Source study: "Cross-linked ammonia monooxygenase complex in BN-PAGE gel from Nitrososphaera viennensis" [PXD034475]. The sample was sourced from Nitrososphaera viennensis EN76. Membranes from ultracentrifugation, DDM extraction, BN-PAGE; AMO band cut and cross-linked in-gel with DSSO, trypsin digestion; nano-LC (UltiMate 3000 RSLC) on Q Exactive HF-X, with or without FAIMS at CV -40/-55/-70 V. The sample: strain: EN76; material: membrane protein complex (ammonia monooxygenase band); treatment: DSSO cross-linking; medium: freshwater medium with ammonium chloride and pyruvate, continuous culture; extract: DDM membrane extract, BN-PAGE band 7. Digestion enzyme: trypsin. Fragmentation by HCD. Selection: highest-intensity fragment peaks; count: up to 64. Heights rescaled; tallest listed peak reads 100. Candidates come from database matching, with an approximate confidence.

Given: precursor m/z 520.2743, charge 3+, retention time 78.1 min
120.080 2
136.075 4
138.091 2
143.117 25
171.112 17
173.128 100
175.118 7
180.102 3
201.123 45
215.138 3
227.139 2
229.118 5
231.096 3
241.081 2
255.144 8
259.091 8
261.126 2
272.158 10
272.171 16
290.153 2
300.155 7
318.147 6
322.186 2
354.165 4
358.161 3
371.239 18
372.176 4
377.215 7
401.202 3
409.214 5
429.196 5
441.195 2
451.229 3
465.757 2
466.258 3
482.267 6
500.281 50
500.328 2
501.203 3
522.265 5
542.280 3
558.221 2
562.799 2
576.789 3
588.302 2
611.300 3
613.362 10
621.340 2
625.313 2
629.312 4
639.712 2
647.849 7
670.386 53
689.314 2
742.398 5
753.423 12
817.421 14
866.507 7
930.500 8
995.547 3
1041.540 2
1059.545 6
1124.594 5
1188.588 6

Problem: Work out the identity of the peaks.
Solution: y1 +R (175.118); y2 +P (272.171); y3 +V (371.239); y5 +IE (613.362); y6 +G (670.386); y7 +M(+15.99) (817.421); y7(2+) (409.214); y8 +L (930.500); y8(2+) (465.757); b2 +SL (201.123); b3 +A (272.158); b6 +VEE (629.312); b7 +L (742.398); b10 +M(+15.99)GI (1059.545); b11 +E (1188.588); y2-17 (255.144); y4-18 (482.267); y7-64 (753.423); y7-64(2+) (377.215); y8-64 (866.507); y9-64 (995.547); y10-64 (1124.594); b6-18 (611.300); a2 (173.128); internal AV-28 (143.117); internal AV (171.112); internal VE (229.118); internal EE-28 (231.096); internal EE-18 (241.081); internal EE (259.091); internal LM(+15.99) (261.126); internal AVE (300.155); internal LM(+15.99)G (318.147); internal EEL-18 (354.165); internal VEE (358.161); internal EEL (372.176); internal AVEE (429.196)

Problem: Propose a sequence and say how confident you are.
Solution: SLAVEELM(+15.99)GIEVPR
Assignment confidence: near certain, 99%
Alternative assignments: nothing close

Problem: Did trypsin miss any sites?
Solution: Missed cleavages: none.